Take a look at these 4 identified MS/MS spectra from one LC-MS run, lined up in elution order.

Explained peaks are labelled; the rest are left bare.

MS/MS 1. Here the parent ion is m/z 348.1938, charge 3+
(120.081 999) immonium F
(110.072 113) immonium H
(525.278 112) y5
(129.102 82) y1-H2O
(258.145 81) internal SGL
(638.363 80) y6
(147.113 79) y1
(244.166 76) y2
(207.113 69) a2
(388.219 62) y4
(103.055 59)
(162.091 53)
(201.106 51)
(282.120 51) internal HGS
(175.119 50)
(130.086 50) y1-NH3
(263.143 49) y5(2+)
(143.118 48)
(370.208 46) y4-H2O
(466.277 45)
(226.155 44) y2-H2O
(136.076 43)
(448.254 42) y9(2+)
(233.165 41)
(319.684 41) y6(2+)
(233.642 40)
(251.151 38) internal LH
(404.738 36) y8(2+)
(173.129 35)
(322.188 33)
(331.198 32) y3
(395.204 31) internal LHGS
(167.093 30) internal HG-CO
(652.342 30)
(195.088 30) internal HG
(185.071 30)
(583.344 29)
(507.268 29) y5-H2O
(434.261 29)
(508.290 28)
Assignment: FSGLLHGSPK (near certain)

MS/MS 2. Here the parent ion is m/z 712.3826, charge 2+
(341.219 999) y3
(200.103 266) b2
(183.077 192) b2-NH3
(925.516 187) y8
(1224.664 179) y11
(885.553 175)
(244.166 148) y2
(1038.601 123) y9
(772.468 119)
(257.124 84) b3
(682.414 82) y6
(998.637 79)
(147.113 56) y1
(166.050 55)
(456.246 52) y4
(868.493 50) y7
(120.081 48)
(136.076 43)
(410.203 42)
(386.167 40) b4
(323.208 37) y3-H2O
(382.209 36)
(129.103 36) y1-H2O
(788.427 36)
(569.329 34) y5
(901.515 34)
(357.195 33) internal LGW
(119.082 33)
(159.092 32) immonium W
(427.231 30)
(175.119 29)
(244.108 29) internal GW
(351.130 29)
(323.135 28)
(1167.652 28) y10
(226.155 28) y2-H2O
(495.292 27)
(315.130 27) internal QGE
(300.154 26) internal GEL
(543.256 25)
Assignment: AQGELGWLLDPPK (near certain)

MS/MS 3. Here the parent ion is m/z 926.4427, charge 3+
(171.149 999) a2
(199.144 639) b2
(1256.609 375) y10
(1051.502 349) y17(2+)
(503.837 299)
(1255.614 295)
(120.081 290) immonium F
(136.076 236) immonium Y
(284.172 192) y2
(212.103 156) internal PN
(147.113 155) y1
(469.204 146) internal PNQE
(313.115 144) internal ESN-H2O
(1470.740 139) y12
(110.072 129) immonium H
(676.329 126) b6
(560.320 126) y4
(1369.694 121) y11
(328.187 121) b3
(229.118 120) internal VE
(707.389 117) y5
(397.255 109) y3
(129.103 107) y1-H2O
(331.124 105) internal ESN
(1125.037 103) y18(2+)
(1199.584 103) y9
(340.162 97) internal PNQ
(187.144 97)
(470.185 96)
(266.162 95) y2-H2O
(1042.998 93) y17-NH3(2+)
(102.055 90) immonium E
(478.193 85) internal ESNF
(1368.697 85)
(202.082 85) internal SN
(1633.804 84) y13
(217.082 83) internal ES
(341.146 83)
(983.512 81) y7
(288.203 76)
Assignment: VVESNFPNQEYTLGSEFQ(deam)FYLHK (near certain)

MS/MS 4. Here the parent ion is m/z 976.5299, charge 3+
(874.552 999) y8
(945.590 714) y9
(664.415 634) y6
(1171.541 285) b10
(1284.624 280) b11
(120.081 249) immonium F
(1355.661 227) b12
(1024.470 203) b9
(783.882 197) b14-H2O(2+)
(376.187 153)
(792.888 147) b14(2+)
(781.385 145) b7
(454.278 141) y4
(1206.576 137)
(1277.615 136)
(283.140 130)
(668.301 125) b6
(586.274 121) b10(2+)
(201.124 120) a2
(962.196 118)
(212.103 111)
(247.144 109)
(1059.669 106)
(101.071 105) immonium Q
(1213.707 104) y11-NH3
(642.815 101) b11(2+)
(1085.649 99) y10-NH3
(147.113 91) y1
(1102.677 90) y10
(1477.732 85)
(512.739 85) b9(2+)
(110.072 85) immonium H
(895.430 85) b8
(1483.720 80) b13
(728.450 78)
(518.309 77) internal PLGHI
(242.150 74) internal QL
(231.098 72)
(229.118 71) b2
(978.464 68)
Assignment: DLSSHQLNEFLAQTLQR(cit)APLPLGHIK (near certain)

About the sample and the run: This one is from Homo sapiens. Recorded for this sample: material: saliva; clinical group: healthy; fraction: 3. The digestion used trypsin. Ions fragmented via HCD.